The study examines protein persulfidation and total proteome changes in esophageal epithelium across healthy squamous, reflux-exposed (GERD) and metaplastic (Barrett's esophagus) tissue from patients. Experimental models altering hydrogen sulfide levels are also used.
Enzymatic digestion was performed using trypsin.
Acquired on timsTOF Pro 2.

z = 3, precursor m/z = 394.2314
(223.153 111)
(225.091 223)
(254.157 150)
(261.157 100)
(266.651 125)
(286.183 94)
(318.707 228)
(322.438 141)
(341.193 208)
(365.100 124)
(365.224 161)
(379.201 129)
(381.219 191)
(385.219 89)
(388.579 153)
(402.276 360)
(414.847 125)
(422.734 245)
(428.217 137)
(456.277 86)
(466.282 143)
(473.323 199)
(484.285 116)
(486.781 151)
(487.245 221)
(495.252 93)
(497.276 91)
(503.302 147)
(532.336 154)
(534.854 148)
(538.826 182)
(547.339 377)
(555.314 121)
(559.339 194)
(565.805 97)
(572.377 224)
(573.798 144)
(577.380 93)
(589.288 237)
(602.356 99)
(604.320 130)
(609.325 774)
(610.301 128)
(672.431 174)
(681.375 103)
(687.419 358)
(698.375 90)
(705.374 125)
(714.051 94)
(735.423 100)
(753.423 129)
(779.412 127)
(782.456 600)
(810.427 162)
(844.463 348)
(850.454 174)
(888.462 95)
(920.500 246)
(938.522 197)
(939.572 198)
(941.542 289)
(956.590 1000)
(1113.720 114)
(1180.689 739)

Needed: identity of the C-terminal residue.
Arginine, i.e. R.

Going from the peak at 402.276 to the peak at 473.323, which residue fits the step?
The separation is 71.047, consistent with alanine (A) at residue mass 71.037.

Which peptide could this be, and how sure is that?
SHIRDVAVKR
ID confidence: 98%

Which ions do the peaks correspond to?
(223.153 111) none
(225.091 223) none
(254.157 150) none
(261.157 100) none
(266.651 125) none
(286.183 94) y2-NH3
(318.707 228) none
(322.438 141) none
(341.193 208) none
(365.100 124) none
(365.224 161) y9(3+)
(379.201 129) none
(381.219 191) none
(385.219 89) internal IRD
(388.579 153) none
(402.276 360) y3
(414.847 125) none
(422.734 245) none
(428.217 137) none
(456.277 86) none
(466.282 143) none
(473.323 199) y4
(484.285 116) internal IRDV
(486.781 151) none
(487.245 221) none
(495.252 93) none
(497.276 91) none
(503.302 147) none
(532.336 154) none
(534.854 148) none
(538.826 182) y9-NH3(2+)
(547.339 377) y9(2+)
(555.314 121) none
(559.339 194) none
(565.805 97) none
(572.377 224) y5
(573.798 144) none
(577.380 93) none
(589.288 237) none
(602.356 99) none
(604.320 130) none
(609.325 774) none
(610.301 128) none
(672.431 174) none
(681.375 103) none
(687.419 358) y6
(698.375 90) none
(705.374 125) none
(714.051 94) none
(735.423 100) none
(753.423 129) none
(779.412 127) b7
(782.456 600) none
(810.427 162) none
(844.463 348) none
(850.454 174) none
(888.462 95) none
(920.500 246) none
(938.522 197) none
(939.572 198) y8-NH3
(941.542 289) none
(956.590 1000) y8
(1113.720 114) none
(1180.689 739) prec